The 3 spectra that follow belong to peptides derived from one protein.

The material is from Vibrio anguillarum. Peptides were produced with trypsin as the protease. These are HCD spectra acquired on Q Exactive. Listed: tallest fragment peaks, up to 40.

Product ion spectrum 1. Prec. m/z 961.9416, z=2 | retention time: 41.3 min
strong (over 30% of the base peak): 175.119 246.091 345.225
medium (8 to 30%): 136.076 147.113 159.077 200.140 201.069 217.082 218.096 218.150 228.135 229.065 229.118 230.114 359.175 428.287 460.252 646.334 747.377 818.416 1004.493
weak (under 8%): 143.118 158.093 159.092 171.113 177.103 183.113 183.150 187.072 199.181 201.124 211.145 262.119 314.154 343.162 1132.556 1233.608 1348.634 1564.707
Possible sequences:
1) MNIDTDTQWATWDGIR (confidence 99%)
Annotation: GI-CO internal = 143.118 | y1-NH3 = 158.093 | imm. W = 159.092 | GI internal = 171.113 | y1 = 175.119 | NI-CO internal = 200.140 | ID-CO internal = 201.124 | DT internal = 217.082 | a2 = 218.096 | NI internal = 228.135 | b2-NH3 = 229.065 | ID internal = 229.118 | TQ internal = 230.114 | b2 = 246.091 | NID internal = 343.162 | y3 = 345.225 | b3 = 359.175 | y4 = 460.252 | y5 = 646.334 | y6 = 747.377 | y7 = 818.416 | y8 = 1004.493 | y9 = 1132.556 | y10 = 1233.608 | y11 = 1348.634 | y13 = 1564.707

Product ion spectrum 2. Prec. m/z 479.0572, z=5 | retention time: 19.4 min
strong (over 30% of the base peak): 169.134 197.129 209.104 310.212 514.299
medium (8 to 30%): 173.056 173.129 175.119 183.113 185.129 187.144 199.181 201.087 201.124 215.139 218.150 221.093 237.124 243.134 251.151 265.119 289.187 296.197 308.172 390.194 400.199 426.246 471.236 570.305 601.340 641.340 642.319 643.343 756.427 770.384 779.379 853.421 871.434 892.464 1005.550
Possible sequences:
1) YVHAVAETYGVPVILHTDHAAK (confidence 99%)
Annotation: y2-NH3 = 201.124 | y2 = 218.150 | y3 = 289.187 | VPV internal = 296.197 | VHA internal = 308.172 | PVI internal = 310.212 | y7(2+) = 390.194 | b3 = 400.199 | y4 = 426.246 | b4 = 471.236 | b5 = 570.305 | y11(2+) = 601.340 | b6 = 641.340 | y6 = 642.319 | b7 = 770.384 | y7 = 779.379 | b8-H2O = 853.421 | b8 = 871.434 | y8 = 892.464 | y9 = 1005.550

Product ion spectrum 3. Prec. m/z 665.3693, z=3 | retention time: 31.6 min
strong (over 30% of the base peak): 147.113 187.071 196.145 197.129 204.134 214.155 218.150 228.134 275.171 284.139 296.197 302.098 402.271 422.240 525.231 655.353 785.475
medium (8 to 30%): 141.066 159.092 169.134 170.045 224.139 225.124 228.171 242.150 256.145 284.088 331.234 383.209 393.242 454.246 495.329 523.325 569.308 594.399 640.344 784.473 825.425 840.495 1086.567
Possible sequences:
1) VKAPVVVQFSNGGAAFFAGK (confidence 99%)
Annotation: y1 = 147.113 | y2 = 204.134 | b2 = 228.171 | y3 = 275.171 | PVV internal = 296.197 | y4 = 422.240 | b5 = 495.329 | PVVVQ internal = 523.325 | y5 = 569.308 | b6 = 594.399 | y6 = 640.344 | y9 = 825.425

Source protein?
Fructose-bisphosphate aldolase (fbaA, A0A191W1B9).

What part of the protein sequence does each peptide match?
VKAPVVVQFSNGGAAFFAGK (53-72), YVHAVAETYGVPVILHTDHAAK (92-113), MNIDTDTQWATWDGIR (285-300).

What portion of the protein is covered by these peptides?
16% (58 of 358 residues).